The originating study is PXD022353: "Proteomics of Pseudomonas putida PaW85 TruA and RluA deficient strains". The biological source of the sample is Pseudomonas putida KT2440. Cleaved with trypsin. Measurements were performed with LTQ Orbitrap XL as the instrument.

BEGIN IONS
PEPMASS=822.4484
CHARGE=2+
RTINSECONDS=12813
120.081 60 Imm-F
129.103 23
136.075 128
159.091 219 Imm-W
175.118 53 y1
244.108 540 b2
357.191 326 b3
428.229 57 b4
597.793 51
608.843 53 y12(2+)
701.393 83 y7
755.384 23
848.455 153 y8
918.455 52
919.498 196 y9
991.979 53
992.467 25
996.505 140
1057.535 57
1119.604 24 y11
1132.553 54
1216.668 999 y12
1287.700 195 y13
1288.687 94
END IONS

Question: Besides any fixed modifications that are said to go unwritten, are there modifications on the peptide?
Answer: Modifications to report: none.

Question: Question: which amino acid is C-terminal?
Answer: Arginine (R)

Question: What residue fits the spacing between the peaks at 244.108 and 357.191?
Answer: The observed gap, 113.083, agrees with the residue mass of leucine or isoleucine (L/I), 113.084.

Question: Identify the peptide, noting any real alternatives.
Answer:
1) WGIAPSLAFGLGTPTR (prob. 99%)

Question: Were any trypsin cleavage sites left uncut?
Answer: The peptide contains none.

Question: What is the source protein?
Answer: Outer membrane ferric siderophore receptor (PP_0861, Q88PI9), residues 234 to 249.

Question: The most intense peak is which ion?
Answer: What appears at m/z 1216.668 is y12, namely the last 12 residues (PSLAFGLGTPTR), charge 1+.

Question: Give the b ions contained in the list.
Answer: b2, b3 and b4.